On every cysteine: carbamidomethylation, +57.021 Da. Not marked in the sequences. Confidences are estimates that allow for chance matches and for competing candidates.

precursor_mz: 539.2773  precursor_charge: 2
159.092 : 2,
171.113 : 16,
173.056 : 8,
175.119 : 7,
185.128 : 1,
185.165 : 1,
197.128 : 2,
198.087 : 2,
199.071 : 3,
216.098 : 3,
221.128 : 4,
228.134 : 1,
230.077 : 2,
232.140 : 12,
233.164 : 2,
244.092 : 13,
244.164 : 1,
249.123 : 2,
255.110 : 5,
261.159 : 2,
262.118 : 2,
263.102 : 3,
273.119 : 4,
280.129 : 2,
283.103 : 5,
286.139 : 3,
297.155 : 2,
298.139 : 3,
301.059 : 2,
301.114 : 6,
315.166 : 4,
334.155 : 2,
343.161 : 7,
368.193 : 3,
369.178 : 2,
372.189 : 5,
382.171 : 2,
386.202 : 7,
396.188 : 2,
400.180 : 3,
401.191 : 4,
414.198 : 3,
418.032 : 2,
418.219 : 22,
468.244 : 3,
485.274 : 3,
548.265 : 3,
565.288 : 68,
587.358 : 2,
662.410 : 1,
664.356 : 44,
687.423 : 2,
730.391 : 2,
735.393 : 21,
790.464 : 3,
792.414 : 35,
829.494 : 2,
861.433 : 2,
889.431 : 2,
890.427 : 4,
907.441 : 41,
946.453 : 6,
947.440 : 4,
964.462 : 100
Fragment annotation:
y1 175.12
y2 232.14
y3 418.22
y4 565.29
y5 664.36
y6 735.39
y7 792.41
y8 907.44
y9 964.46
b2 171.11
b3 286.14
b4 343.16
b5 414.20
y3-NH3 401.19
y4-NH3 548.27
y9-NH3 947.44
b5-H2O 396.19
a4 315.17
a5 386.20
int. GN(deam) 173.06
int. GAV 228.13
int. GN(deam)G 230.08
int. N(deam)GA 244.09
int. GN(deam)GA 301.11
int. FW 334.16
W immonium 159.09
Best candidate: LGN(deam)GAVFWGR [99%]
Theoretical neutral mass: 1076.5403 Da | Precursor error: -0.3 ppm | Matched intensity: 82% | Source protein: Enolase (eno, O66778) | Location: 409-418 | Order not fixed by the main ion series: none

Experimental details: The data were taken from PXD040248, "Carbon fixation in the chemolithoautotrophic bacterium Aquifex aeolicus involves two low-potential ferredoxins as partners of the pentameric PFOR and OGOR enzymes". Organism: Aquifex aeolicus. Sample conditions: strain: VF5; material: cells; medium: SME mineral medium with thiosulfate under H2/CO2; time: late exponential phase; extract: total protein extract (5% SDS), S-Trap digestion. Protein cleavage by trypsin. MS instrument: Q Exactive | fragmentation: HCD.